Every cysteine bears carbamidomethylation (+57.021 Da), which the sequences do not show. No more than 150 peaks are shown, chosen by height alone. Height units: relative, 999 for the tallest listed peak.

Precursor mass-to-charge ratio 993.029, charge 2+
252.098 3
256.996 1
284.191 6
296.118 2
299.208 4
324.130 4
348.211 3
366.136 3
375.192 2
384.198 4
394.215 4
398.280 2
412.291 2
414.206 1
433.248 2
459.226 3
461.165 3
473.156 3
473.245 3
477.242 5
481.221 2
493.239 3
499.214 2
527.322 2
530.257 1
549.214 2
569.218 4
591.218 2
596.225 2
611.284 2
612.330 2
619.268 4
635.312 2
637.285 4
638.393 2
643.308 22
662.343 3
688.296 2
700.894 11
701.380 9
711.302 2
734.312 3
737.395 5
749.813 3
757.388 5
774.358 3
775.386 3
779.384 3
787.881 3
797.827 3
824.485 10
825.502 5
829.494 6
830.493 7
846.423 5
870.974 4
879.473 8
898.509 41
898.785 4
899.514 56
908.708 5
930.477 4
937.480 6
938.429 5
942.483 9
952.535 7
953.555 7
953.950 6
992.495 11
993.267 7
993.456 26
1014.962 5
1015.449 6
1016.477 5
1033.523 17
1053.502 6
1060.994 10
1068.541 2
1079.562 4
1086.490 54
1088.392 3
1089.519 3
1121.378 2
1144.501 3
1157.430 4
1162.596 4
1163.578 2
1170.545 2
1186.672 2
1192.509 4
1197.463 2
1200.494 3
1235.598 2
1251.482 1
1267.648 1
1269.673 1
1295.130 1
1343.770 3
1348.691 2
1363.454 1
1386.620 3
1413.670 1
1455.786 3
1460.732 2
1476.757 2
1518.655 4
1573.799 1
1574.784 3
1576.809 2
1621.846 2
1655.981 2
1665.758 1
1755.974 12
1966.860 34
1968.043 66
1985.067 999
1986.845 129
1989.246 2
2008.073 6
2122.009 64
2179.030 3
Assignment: LGIKPESVQPHRPTTNPN - 60% or something unlisted - 40%
Observed mass: 1984.043 Da
Labelled peaks: precursor = 1985.07; y6 = 643.31; y9 = 1033.52; b16 = 1755.97; b8 = 824.49; b9 = 952.54; y9-NH3 = 1016.48; b4 = 412.29; b11 = 1186.67; b6 = 638.39; y14 = 1573.80

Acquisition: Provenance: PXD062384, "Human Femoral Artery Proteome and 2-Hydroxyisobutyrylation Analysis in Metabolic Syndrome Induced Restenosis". The sample was sourced from Homo sapiens. Proteins were subjected to digestion with trypsin. The instrument used was timsTOF Pro. Note that fragments of known charge are reported as if singly charged.